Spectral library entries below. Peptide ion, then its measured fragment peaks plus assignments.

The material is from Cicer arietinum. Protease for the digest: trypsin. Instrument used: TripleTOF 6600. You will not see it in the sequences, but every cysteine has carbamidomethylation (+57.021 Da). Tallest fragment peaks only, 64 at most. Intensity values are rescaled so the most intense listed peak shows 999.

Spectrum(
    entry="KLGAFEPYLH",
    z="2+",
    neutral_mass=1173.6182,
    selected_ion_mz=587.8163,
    peaks={110.072: (299, "imm H"), 120.082: (149, "imm F"), 129.101: 423, 136.075: (100, "imm Y"), 145.096: 224, 156.076: (785, "y1+"), 157.133: 174, 185.129: 124, 199.181: 124, 217.083: 75, 251.152: (75, "y2-H2O+"), 261.131: 124, 269.163: (149, "y2+"), 277.117: 51, 299.211: (75, "b3+"), 303.174: 75, 345.172: 75, 374.168: 75, 416.259: 75, 495.785: 75, 503.291: 149, 517.323: (126, "b5+"), 529.281: (373, "y4+"), 534.222: 75, 578.843: 124, 579.301: (100, "precursor-NH3++"), 616.380: 149, 617.377: 410, 640.307: (126, "y5-H2O+"), 646.362: (174, "b6+"), 658.317: (124, "y5+"), 662.375: 124, 665.298: 124, 714.407: 75, 716.460: 75, 744.397: 75, 760.364: 75, 773.473: 100, 774.471: 146, 778.379: 149, 888.503: 310, 906.480: (299, "b8+"), 933.434: (448, "y8+"), 945.561: 75, 989.541: 100, 990.540: 400, 991.576: 124, 1002.573: 274, 1003.594: 75, 1019.550: (498, "b9+"), 1046.532: (299, "y9+"), 1074.623: 50, 1152.605: 21, 1174.625: 999, 1260.645: 22}
)
ID confidence: 99%

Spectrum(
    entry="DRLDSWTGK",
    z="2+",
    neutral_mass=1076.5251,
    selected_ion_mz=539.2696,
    peaks={129.105: 70, 130.062: 69, 130.083: 59, 131.076: 49, 147.067: 49, 147.114: (59, "y1+"), 159.081: 49, 175.088: 30, 186.122: (99, "y2-H2O+"), 199.074: 30, 204.134: (158, "y2+"), 216.106: 20, 219.151: 49, 255.107: (30, "b2-NH3+"), 272.136: (50, "b2+"), 281.051: 46, 305.185: (99, "y3+"), 373.171: 30, 417.040: 30, 426.238: 39, 481.762: (118, "y8++"), 482.248: 30, 500.250: (39, "b4+"), 530.758: (12, "precursor-NH3++"), 533.279: 30, 578.289: (59, "y5+"), 587.276: (99, "b5+"), 591.273: 30, 693.355: 30, 727.324: 39, 745.363: (99, "a6+"), 773.343: (109, "b6+"), 774.373: 39, 806.404: (49, "y7+"), 830.390: 89, 832.402: 39, 846.417: (43, "a7+"), 851.463: 42, 856.394: (59, "b7-H2O+"), 859.405: 20, 874.407: (119, "b7+"), 875.447: 50, 887.424: 20, 903.443: 20, 914.404: (20, "b8-NH3+"), 931.431: (70, "b8+"), 949.445: 69, 1059.517: 35, 1077.532: (999, "precursor+"), 1093.509: 20}
)
ID confidence: 99%